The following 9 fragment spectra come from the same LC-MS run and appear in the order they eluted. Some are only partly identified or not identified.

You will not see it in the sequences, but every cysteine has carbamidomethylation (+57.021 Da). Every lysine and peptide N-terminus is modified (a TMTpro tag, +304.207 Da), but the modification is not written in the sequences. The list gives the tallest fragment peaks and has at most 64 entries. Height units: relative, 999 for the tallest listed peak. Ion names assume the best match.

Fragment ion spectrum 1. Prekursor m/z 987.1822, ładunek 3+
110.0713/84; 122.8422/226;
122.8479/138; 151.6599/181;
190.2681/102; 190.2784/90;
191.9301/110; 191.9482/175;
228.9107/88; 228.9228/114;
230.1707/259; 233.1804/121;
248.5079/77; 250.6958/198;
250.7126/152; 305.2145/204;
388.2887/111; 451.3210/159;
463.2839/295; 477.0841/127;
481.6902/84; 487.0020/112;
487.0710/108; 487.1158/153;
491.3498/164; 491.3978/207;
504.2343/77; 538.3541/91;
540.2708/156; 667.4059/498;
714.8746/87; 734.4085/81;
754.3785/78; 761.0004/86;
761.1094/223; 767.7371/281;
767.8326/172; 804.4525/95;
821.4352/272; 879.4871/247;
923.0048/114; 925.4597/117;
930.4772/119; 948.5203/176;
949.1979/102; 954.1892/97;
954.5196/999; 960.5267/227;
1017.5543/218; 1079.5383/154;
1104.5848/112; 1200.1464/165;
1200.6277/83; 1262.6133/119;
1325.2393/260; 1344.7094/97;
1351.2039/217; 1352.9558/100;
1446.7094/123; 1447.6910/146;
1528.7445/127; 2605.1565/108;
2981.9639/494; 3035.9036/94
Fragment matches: 110.0713 = imm H, 305.2145 = whole tag, 451.3210 = y1, 463.2839 = b2, 538.3541 = y2, 734.4085 = b5, 804.4525 = y4, 821.4352 = b6, 879.4871 = y10-H3PO4^2, 923.0048 = y11-H3PO4^2, 954.5196 = precursor-H3PO4^3, 1017.5543 = b8, 1104.5848 = b9, 1200.1464 = y17-H3PO4^2, 1528.7445 = b13-H3PO4
Sequences that fit:
* GTPSSSPVSPQ(+0.98)ES(+79.97)PKHESK	0.90

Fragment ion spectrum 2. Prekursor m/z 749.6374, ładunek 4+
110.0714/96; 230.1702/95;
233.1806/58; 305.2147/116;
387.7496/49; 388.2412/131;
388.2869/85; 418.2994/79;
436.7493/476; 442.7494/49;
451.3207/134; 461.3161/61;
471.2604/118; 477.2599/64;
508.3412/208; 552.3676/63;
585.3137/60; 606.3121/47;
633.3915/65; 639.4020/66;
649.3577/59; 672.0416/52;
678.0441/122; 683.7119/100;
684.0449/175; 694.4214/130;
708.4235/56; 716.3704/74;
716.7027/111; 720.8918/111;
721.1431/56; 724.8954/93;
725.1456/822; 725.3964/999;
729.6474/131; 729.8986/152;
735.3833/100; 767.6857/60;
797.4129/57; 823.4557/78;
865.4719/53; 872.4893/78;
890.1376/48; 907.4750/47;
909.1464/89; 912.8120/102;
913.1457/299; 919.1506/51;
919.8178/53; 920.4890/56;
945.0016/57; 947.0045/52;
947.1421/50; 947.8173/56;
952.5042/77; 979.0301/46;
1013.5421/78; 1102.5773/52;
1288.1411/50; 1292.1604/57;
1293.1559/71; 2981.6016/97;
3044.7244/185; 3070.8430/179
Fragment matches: 305.2147 = whole tag, 436.7493 = b5^2, 451.3207 = y1, 461.3161 = b1, 471.2604 = b6-H3PO4^2, 508.3412 = y2, 585.3137 = b8-H3PO4^2, 694.4214 = y3, 725.1456 = precursor-H3PO4^4, 725.3964 = precursor-H3PO4^4 M+1, 823.4557 = y4, 872.4893 = b5, 920.4890 = y10-H2O^2, 952.5042 = y5, 979.0301 = y11^2, 1013.5421 = y12-H3PO4^2, 1102.5773 = b14-H3PO4^2
Sequences that fit:
* RPQAN(+0.98)S(+79.97)VESEQKEEWGK	0.85

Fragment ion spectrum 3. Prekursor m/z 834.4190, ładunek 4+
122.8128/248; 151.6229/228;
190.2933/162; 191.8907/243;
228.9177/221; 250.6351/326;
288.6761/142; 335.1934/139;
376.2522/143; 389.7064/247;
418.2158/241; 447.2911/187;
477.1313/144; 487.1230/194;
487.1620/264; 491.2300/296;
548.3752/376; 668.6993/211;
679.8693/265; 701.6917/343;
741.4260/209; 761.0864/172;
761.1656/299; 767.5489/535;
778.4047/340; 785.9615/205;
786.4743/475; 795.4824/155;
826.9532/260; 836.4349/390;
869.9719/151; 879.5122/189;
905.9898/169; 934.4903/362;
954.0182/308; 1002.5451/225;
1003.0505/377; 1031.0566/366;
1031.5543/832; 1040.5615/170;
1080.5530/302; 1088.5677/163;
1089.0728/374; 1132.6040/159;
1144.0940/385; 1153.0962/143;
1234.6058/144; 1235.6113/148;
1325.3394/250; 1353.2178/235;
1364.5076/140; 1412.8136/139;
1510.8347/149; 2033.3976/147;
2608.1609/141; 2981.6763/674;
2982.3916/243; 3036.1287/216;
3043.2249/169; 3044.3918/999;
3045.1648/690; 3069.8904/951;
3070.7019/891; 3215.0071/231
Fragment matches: 335.1934 = y6^2, 376.2522 = b1, 679.8693 = y13^2, 778.4047 = b7, 826.9532 = y16-NH3^2, 869.9719 = y17-H3PO4^2, 879.5122 = y8, 934.4903 = b9, 954.0182 = y19-H3PO4^2, 1002.5451 = y20-H3PO4^2, 1003.0505 = y20-H3PO4^2 M+1, 1031.0566 = y21-H3PO4^2, 1031.5543 = y21-H3PO4^2 M+1
Sequences that fit:
* AGSGSGGGVQNGPPAS(+79.97)PTLAHEAAPLPSGRPR	0.80
* AGSGSGGGVQNGPPASPT(+79.97)LAHEAAPLPSGRPR	0.10
Too few site-determining ions to place the modification firmly.

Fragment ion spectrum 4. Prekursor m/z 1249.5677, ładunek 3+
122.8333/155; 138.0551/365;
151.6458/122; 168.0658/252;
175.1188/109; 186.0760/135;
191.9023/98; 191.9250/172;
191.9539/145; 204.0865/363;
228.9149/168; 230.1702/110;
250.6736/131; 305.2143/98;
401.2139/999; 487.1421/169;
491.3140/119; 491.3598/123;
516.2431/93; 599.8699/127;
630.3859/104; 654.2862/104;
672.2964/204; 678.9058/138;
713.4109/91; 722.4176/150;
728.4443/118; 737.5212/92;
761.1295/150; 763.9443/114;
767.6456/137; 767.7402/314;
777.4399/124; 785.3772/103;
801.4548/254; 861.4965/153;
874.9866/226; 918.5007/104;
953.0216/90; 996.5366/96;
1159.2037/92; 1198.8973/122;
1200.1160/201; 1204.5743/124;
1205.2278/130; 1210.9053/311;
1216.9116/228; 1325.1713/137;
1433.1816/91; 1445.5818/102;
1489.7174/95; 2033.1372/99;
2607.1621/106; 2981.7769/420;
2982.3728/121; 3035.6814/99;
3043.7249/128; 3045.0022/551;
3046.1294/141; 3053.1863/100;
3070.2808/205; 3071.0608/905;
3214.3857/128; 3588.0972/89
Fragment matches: 175.1188 = y1, 305.2143 = whole tag, 401.2139 = y3, 516.2431 = y4, 599.8699 = b6^2, 672.2964 = y6-H3PO4, 678.9058 = b8^2, 713.4109 = b9-H2O^2, 722.4176 = b9^2, 737.5212 = b1, 763.9443 = b10-H2O^2, 785.3772 = y7-H3PO4, 801.4548 = b11^2, 874.9866 = b12^2, 918.5007 = b13^2, 953.0216 = b14-H2O^2, 996.5366 = b15-H2O^2
Sequences that fit:
* KLSSSSASSTGFSSSYDDSEEDISS(+79.97)DPER selected as M+1	0.45
* KLSSSSASSTGFSSSYDDSEEDIS(+79.97)SDPER selected as M+1	0.35
Too few site-determining ions to place the modification firmly.

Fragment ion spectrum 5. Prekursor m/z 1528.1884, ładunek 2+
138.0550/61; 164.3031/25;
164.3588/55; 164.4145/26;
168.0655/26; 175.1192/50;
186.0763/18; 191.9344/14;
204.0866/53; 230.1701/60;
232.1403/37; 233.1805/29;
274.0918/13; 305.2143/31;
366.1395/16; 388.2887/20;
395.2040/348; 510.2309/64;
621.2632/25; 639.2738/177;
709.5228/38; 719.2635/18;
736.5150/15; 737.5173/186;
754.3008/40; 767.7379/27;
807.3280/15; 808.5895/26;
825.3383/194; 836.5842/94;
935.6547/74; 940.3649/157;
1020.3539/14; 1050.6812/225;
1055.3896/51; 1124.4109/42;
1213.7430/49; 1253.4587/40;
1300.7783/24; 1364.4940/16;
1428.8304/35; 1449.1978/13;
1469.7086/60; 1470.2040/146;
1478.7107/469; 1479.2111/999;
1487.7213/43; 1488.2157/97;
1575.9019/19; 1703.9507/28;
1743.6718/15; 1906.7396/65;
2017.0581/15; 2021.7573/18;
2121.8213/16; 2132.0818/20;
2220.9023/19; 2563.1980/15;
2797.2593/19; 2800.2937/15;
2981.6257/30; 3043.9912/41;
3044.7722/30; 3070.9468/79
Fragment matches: 175.1192 = y1, 232.1403 = y2, 305.2143 = whole tag, 395.2040 = y3, 510.2309 = y4, 621.2632 = y5-H2O, 639.2738 = y5, 709.5228 = a1, 737.5173 = b1, 754.3008 = y6, 807.3280 = y7-H2O, 808.5895 = a2, 825.3383 = y7, 836.5842 = b2, 935.6547 = b3, 940.3649 = y8, 1050.6812 = b4, 1055.3896 = y9, 1124.4109 = y10-H3PO4, 1213.7430 = b5, 1253.4587 = y11-H3PO4, 1300.7783 = b6, 1428.8304 = b7, 1478.7107 = precursor-H3PO4^2, 1479.2111 = precursor-H3PO4^2 M+1, 1575.9019 = b8, 1703.9507 = b9, 1743.6718 = y15-H3PO4, 1906.7396 = y16-H3PO4, 2017.0581 = b12-H3PO4, 2021.7573 = y17-H3PO4, 2132.0818 = b13-H3PO4
Sequences that fit:
* KVVDYSQFQES(+79.97)DDADEDYGR selected as M+1	0.99

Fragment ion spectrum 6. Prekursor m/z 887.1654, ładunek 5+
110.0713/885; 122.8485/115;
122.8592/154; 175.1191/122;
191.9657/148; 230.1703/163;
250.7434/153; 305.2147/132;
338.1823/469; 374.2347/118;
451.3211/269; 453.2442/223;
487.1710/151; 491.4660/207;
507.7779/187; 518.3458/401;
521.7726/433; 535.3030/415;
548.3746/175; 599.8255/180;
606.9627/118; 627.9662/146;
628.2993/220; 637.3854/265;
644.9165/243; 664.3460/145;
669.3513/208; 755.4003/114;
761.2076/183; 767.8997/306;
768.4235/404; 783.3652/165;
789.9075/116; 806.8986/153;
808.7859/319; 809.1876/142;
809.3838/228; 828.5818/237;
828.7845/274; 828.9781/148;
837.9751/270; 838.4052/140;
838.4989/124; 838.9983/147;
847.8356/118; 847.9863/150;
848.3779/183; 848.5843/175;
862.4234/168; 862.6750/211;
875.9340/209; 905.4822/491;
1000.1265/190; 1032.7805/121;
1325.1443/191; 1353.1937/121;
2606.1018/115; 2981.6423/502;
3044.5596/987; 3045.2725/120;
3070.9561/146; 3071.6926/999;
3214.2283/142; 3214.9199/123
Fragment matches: 110.0713 = imm H, 175.1191 = y1, 305.2147 = whole tag, 338.1823 = y2, 453.2442 = b5^2, 521.7726 = b6^2, 535.3030 = y6^2, 599.8255 = y7^2, 664.3460 = y8^2, 669.3513 = b3, 755.4003 = y10-H3PO4^2, 768.4235 = b4, 806.8986 = b11^2, 905.4822 = b5
Sequences that fit:
* SYNVHHPWETGHCLS(+79.97)EGS(+79.97)DS(+79.97)S(+79.97)LEEPSKDYR	0.70

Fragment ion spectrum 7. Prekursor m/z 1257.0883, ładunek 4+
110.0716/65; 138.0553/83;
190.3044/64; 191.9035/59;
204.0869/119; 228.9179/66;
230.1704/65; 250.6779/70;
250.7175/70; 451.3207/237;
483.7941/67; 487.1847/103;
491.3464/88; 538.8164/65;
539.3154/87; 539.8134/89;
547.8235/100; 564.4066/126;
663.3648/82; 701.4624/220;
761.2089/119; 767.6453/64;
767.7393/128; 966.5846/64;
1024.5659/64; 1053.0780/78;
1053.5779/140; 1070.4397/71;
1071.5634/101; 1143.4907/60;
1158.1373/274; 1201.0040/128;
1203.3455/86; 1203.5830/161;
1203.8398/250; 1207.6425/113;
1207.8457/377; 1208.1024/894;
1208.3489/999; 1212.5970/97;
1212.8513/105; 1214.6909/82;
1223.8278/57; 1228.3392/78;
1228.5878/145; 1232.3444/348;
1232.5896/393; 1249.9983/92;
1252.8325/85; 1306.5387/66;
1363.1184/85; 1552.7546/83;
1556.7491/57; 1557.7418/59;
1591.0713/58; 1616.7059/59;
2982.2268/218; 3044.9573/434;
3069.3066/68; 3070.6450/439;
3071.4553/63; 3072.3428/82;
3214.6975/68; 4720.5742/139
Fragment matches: 110.0716 = imm H, 451.3207 = y1, 483.7941 = y5^2, 539.3154 = y6-NH3^2, 539.8134 = y6-NH3^2 M+1, 547.8235 = y6^2, 564.4066 = y2, 663.3648 = b4, 701.4624 = y3, 966.5846 = y5, 1024.5659 = y15^2, 1053.0780 = y16^2, 1053.5779 = y16^2 M+1, 1070.4397 = b17-H3PO4^2, 1071.5634 = y26^3, 1158.1373 = y18^2, 1214.6909 = y19^2, 1232.3444 = precursor-H3PO4^4, 1232.5896 = precursor-H3PO4^4 M+1, 1249.9983 = b20-H3PO4^2, 1306.5387 = b21-H3PO4^2
Sequences that fit:
* GATEEEQQDS(+79.97)GS(+79.97)EPRGDEDDIPLGPQSNVSLLDQHQHLK selected as M+1	0.80

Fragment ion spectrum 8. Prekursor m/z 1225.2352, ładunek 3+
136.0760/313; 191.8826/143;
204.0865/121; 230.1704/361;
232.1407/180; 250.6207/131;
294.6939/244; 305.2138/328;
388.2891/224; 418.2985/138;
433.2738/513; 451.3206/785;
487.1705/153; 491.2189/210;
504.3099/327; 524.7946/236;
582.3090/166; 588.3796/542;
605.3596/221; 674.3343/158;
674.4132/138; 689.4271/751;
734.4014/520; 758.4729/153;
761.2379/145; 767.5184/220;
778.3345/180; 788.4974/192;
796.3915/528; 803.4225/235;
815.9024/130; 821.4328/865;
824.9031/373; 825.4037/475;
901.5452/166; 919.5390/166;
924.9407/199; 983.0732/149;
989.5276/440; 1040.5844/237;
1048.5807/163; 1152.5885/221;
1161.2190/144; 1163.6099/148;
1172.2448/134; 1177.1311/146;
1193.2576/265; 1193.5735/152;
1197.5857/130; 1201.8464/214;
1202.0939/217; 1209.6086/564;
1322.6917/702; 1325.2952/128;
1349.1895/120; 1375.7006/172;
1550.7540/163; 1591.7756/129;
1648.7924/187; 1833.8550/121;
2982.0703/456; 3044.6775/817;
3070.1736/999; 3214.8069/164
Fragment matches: 294.6939 = y2^2, 305.2138 = whole tag, 451.3206 = y1, 524.7946 = y6^2, 582.3090 = y7^2, 588.3796 = y2, 674.3343 = y9-H3PO4^2, 689.4271 = y3, 788.4974 = y4, 796.3915 = y11-H3PO4^2, 824.9031 = y12-H3PO4^2, 825.4037 = y12-H3PO4^2 M+1, 919.5390 = y5, 924.9407 = y14-H3PO4^2, 1048.5807 = y6, 1163.6099 = y7, 1591.7756 = y11-H3PO4, 1648.7924 = y12-H3PO4
Sequences that fit:
* KDGSEQTDEEAEGPFS(+79.97)DDEMVTHK	0.90

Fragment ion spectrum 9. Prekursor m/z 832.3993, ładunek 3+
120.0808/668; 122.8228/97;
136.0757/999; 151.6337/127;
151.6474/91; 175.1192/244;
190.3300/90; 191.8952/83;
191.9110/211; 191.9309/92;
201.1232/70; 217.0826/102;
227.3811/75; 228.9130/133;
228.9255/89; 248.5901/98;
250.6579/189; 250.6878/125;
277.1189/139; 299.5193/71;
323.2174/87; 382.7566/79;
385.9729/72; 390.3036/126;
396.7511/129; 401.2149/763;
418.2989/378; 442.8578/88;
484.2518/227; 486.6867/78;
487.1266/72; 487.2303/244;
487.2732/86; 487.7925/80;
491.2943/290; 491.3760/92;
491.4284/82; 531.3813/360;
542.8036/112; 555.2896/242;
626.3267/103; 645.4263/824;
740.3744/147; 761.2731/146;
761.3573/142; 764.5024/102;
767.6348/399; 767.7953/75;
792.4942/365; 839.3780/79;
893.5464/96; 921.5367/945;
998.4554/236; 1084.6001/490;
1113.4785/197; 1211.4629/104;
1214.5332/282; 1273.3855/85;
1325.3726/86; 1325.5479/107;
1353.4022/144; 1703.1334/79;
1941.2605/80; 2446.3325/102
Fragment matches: 120.0808 = imm F, 136.0757 = imm Y, 175.1192 = y1, 201.1232 = internal-VT, 217.0826 = internal-TD, 277.1189 = internal-FE, 390.3036 = a1, 401.2149 = y3, 418.2989 = b1, 484.2518 = y4-H3PO4, 531.3813 = b2, 555.2896 = y5-H3PO4, 626.3267 = y6-H3PO4, 645.4263 = b3, 740.3744 = y7-H3PO4, 764.5024 = a4, 792.4942 = b4, 893.5464 = a5, 921.5367 = b5, 998.4554 = y9-H3PO4, 1084.6001 = b6, 1113.4785 = y10-H3PO4, 1211.4629 = y10, 1214.5332 = y11-H3PO4
Sequences that fit:
* IINFEYVTDEENAAT(+79.97)PER	0.99

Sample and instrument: Sample from Mus musculus. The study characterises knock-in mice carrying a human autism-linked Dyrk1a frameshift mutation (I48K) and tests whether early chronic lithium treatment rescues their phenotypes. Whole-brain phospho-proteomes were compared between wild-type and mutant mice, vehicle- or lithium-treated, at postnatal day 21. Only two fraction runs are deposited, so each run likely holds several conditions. The sample: material: whole brain; time: postnatal day 21; extract: phosphopeptide immunoaffinity enrichment. Proteins were proteolysed with trypsin. Precursors were fragmented using HCD; instrument: Orbitrap Fusion.